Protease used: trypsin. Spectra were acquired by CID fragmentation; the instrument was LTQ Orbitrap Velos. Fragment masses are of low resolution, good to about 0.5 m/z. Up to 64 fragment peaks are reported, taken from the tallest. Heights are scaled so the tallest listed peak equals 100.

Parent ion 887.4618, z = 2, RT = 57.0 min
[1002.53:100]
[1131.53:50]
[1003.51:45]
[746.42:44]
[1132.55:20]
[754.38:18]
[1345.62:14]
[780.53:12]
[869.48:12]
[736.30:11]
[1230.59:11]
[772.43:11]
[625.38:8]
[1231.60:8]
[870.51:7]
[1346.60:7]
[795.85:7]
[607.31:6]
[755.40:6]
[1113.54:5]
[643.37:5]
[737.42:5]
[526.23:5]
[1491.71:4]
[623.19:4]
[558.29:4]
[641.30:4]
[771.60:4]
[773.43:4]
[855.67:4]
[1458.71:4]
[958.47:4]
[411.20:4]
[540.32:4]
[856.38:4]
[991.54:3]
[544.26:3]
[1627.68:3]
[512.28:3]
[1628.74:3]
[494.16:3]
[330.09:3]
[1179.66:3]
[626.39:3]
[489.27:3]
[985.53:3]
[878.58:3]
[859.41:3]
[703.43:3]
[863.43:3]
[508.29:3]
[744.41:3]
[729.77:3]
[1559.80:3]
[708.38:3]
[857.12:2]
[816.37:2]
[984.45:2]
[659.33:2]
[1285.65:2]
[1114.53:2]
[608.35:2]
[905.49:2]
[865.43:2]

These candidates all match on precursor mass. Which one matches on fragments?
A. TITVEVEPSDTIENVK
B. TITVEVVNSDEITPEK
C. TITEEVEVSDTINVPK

A (TITVEVEPSDTIENVK). Matching the b and y ions to the spectrum gives 16 for A, 10 for B and 5 for C.

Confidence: 99%
Fragment matches:
  489.27 y4
  526.23 b5-H2O
  544.26 b5
  625.38 b6-H2O
  643.37 b6
  703.43 y6
  744.41 a7
  754.38 b7-H2O
  772.43 b7
  773.43 b7 iso1
  780.53 y14(2+)
  869.48 b8
  870.51 b8 iso1
  878.58 precursor-H2O(2+)
  905.49 y8
  984.45 y9-H2O
  985.53 y9-NH3
  1002.53 y9
  1003.51 y9 iso1
  1113.54 y10-H2O
  1131.53 y10
  1132.55 y10 iso1
  1230.59 y11
  1231.60 y11 iso1
  1285.65 b12
  1458.71 y13
  1559.80 y14
  1627.68 b15
  1628.74 b15 iso1